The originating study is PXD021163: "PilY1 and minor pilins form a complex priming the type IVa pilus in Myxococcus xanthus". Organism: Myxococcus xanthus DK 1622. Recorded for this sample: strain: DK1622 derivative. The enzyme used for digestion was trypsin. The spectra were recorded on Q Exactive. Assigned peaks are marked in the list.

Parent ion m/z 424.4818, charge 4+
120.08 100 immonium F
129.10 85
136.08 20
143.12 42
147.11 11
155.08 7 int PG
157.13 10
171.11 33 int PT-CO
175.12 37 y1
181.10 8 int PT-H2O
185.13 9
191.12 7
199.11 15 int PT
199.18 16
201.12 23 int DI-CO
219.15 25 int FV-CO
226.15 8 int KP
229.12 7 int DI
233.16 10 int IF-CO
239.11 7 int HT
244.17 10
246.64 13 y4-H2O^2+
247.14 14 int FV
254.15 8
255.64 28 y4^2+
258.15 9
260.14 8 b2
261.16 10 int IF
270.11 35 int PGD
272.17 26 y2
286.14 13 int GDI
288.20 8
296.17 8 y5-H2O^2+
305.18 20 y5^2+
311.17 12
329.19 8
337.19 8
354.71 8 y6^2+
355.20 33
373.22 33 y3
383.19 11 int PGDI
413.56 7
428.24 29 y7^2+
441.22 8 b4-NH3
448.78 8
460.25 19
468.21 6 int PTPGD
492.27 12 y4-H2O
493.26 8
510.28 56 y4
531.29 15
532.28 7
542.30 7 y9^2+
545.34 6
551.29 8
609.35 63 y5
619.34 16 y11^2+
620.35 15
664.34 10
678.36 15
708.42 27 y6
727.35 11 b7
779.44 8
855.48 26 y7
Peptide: MKPTPGDIFVVHTPR
How sure: firm
Bond coverage: 11 of 14
Organism: Myxococcus xanthus
Neutral mass: 1693.898 Da